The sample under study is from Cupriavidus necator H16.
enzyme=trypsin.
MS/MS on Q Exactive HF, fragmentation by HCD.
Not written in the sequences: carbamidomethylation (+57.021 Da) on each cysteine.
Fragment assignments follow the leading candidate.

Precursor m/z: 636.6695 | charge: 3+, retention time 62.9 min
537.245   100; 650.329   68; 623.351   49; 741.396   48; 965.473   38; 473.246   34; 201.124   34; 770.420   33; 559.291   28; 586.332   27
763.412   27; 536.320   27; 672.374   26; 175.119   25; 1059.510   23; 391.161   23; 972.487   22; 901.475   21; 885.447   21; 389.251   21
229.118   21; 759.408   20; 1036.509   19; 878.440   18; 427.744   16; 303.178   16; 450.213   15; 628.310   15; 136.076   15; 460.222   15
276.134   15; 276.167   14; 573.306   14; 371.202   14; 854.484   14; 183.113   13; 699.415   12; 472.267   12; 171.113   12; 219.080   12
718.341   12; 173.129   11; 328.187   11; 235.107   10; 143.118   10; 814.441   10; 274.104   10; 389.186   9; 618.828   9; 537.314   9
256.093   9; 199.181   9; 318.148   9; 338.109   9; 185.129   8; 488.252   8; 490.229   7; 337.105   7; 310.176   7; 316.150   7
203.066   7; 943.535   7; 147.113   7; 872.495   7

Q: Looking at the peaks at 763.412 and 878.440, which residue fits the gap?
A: For a gap of 115.028, the match is aspartate (D), with residue mass 115.027.

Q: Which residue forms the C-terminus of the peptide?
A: R (arginine).

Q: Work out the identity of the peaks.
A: 175.119 (y1+), 303.178 (y2+), 450.213 (y3+), 537.245 (y4+), 650.329 (y5+), 763.412 (y6+), 878.440 (y7+), 965.473 (y8+), 1036.509 (y9+), 171.113 (b2+), 488.252 (b5+), 559.291 (b6+), 672.374 (b7+), 759.408 (b8+), 872.495 (b9+), 943.535 (b10+), 473.246 (y4-CH4SO+), 586.332 (y5-CH4SO+), 699.415 (y6-CH4SO+), 814.441 (y7-CH4SO+), 901.475 (y8-CH4SO+), 741.396 (b8-H2O+), 854.484 (b9-H2O+), 143.118 (a2+), 173.129 (int. IS-CO), 183.113 (int. IS-H2O), 185.129 (int. AI), 201.124 (int. IS), 203.066 (int. SD), 219.080 (int. M[+15.9949]A), 256.093 (int. ASD-H2O), 274.104 (int. ASD), 316.150 (int. SDL), 318.148 (int. AVM[+15.9949]), 389.186 (int. AVM[+15.9949]A)

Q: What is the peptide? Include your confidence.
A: VAVM[+15.9949]AAISIASDLLSM[+15.9949]QR (prob. 99%)
Another precursor seems to contribute: EVVFQDMSSDFSFITR (3+, m/z 636.63): 229.118 (b2+), 276.167 (y2+), 328.187 (b3+), 389.251 (y3+), 536.320 (y4+), 623.351 (y5+), 718.341 (b6+), 770.420 (y6+), 885.447 (y7+), 1059.510 (y9+)